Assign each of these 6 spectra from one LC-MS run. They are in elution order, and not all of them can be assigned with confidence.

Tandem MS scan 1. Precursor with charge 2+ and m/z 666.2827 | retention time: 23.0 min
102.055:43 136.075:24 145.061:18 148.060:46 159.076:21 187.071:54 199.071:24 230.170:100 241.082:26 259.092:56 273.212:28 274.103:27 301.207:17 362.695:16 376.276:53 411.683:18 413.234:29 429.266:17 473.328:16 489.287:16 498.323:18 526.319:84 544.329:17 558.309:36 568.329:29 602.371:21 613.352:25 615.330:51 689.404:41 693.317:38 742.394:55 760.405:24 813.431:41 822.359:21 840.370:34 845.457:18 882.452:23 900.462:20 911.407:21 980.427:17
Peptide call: (tmt)-GGS(ph)ISEASGEE
Posterior probability: 98%
Elemental formula: C47[13C]4H84N12[15N]O26P
Precursor mass error: +1.2 ppm
Share of listed intensity explained: 51%
Backbone bonds with an ion: 3 of 10
Organism: Mus musculus
Specificity: one end was not made by the enzyme
Matched peaks: imm. E 102.06; y1 148.06; whole tag 230.17; y2-H2O 259.09; internal SGE 274.10; b3-H3PO4 413.23; b4-H3PO4 526.32; b5-H3PO4 613.35; b5-H2O 693.32; b6-H3PO4 742.39; b7-H3PO4 813.43; b6-H2O 822.36; b6 840.37; b8-H3PO4 900.46; b7 911.41; b8-H2O 980.43

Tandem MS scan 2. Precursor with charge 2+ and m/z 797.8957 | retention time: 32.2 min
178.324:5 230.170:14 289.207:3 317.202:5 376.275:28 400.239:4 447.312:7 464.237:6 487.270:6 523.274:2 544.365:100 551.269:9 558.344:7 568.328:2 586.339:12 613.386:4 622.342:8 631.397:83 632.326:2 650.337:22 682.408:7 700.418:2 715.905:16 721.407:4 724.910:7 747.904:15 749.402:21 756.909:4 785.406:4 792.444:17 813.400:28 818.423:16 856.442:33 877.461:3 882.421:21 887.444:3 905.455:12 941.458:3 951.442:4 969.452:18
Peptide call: (tmt)-SM(ox)SVYC(mmts)SPAK(tmt) picked at isotope +2
Posterior probability: 99%
Elemental formula: C62[13C]8H115N13[15N]2O20S3
Share of listed intensity explained: 65%
Backbone bonds with an ion: 9 of 9
Organism: Mus musculus
Matched peaks: whole tag 230.17; a1 289.21; b1 317.20; y1 376.28; b2-CH4SO 400.24; y2 447.31; b2 464.24; b3-CH4SO 487.27; a3 523.27; y3 544.37; b3 551.27; b4-CH4SO 586.34; y4-H2O 613.39; a4 622.34; y4 631.40; b4-H2O 632.33; b4 650.34; b5-CH4SO 749.40; a5 785.41; b5 813.40

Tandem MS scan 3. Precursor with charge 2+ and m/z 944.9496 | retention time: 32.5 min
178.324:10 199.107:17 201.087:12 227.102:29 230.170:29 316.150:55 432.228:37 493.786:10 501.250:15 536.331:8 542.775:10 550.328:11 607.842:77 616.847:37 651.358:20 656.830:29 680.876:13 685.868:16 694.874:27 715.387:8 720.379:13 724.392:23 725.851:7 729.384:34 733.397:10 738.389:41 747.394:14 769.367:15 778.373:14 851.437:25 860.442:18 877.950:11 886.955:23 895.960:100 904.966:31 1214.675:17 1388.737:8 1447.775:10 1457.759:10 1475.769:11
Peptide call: (tmt)-SDS(ph)K(tmt)GALDSSSPEA
Posterior probability: 90%
Runners-up: (tmt)-S(ph)DSK(tmt)GALDSSSPEA (prob. 5%)
The fragments leave the site open.
Elemental formula: C69[13C]8H128N17[15N]2O33P
Precursor mass error: -1.2 ppm
Share of listed intensity explained: 63%
Backbone bonds with an ion: 3 of 13
Organism: Mus musculus
Specificity: one end was not made by the enzyme
Matched peaks (first sequence): internal PE-CO 199.11; y2-H2O 201.09; internal PE 227.10; whole tag 230.17; y3 316.15; b2 432.23; b3-H3PO4 501.25; b7-H3PO4 2+ 550.33; b8-H3PO4 2+ 607.84; b9-H3PO4 2+ 651.36; b8 2+ 656.83; b10-H3PO4 2+ 694.87; b11-H3PO4 2+ 738.39; b11-H2O 2+ 778.37; b13-H3PO4 2+ 851.44; p-H3PO4 2+ 895.96; b8-H3PO4 1214.68; b10-H3PO4 1388.74; b11-H3PO4 1475.77

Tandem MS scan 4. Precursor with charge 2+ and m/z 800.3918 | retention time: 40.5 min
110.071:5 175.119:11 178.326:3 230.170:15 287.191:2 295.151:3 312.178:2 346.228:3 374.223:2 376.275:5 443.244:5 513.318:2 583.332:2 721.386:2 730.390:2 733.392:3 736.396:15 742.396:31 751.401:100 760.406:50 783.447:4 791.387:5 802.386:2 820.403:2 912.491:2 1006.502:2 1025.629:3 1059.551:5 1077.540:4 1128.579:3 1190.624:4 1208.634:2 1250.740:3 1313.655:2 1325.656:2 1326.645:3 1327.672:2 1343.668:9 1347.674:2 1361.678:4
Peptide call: (tmt)-GSSFQ(deam)T(ph)VSALHR
Posterior probability: 80%
Matched peaks: imm. H 110.07; y1 175.12; whole tag 230.17; b1 287.19; y2-NH3 295.15; y2 312.18; a2 346.23; b2 374.22; b3-H2O 443.24; y5 583.33; p-H3PO4 2+ 751.40; p-H2O 2+ 791.39; b6-H3PO4 820.40; b8-H3PO4 1006.50; b9-H3PO4 1077.54; y10-H3PO4 1128.58; b10-H3PO4 1190.62; b11-H3PO4 1327.67

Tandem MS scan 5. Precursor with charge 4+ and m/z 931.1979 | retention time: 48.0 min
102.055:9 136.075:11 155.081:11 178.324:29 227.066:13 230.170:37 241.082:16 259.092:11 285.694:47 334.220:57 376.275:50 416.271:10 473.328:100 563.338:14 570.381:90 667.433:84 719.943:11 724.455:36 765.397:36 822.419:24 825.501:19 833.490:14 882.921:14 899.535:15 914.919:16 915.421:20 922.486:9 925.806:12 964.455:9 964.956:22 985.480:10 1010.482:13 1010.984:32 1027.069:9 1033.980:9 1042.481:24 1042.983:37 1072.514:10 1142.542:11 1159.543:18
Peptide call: (tmt)-SVFSN(deam)GYSSPGM(ox)RPDVSSPPSS(ph)SSTATGPPPK(tmt) picked at isotope +1
Posterior probability: 90%
Elemental formula: C151[13C]8H249N38[15N]2O58PS
Share of listed intensity explained: 78%
Backbone bonds with an ion: 15 of 31
Organism: Mus musculus
Matched peaks: imm. Y 136.08; internal PG 155.08; whole tag 230.17; y3 2+ 285.69; y4 2+ 334.22; y1 376.28; b2 416.27; y2 473.33; b3 563.34; y3 570.38; y4 667.43; y5 724.46; b5 765.40; b6 822.42; y6 825.50; b15 2+ 914.92; b15 2+ isotope 915.42; b16 2+ 964.46; b16 2+ isotope 964.96; b7 985.48; b18-H2O 2+ 1042.48; b18-NH3 2+ 1042.98; b8 1072.51; b9 1159.54

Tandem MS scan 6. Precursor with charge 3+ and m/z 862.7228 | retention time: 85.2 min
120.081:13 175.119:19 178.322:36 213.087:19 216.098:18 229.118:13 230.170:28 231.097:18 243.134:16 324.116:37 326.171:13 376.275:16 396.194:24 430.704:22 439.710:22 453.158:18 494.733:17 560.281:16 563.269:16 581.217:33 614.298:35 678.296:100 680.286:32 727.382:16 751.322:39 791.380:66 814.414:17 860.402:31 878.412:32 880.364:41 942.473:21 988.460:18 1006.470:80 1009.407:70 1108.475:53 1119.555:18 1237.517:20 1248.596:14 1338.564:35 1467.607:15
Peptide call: (tmt)-M(ox)DADLSQLQ(deam)TEVEEAVQEC(mmts)R
Posterior probability: 98%
Elemental formula: C101[13C]4H173N26[15N]O42S3
Precursor mass error: -1.3 ppm
Share of listed intensity explained: 85%
Backbone bonds with an ion: 17 of 19
Organism: Mus musculus
Matched peaks: y1 175.12; internal Q(deam)T-H2O 213.09; internal SQ 216.10; internal DL 229.12; whole tag 230.17; internal Q(deam)T 231.10; internal LQ(deam) 243.13; y2 324.12; y3 453.16; b3 563.27; y4 581.22; b4-CH4SO 614.30; b4 678.30; y5 680.29; b5-CH4SO 727.38; y6 751.32; b5 791.38; b6-CH4SO 814.41; b6-H2O 860.40; b6 878.41; y7 880.36; b7-CH4SO 942.47; b7-H2O 988.46; b7 1006.47; y8 1009.41; y9 1108.48; b8 1119.56; y10 1237.52; b9 1248.60; y11 1338.56; y12 1467.61

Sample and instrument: Source organism: Mus musculus. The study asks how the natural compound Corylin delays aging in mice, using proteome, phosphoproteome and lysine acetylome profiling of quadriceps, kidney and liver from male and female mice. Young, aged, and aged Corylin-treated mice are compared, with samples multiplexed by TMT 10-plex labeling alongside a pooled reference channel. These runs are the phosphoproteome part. The sample: strain: C57BL/6J; material: quadriceps muscle; extract: TiO2 phosphopeptide enrichment (acetyl-lysine flow-through); sex: female; mixed groups: young, aged, aged + Corylin, pooled reference. Proteins were proteolysed with trypsin. Instrument | Orbitrap Fusion Lumos.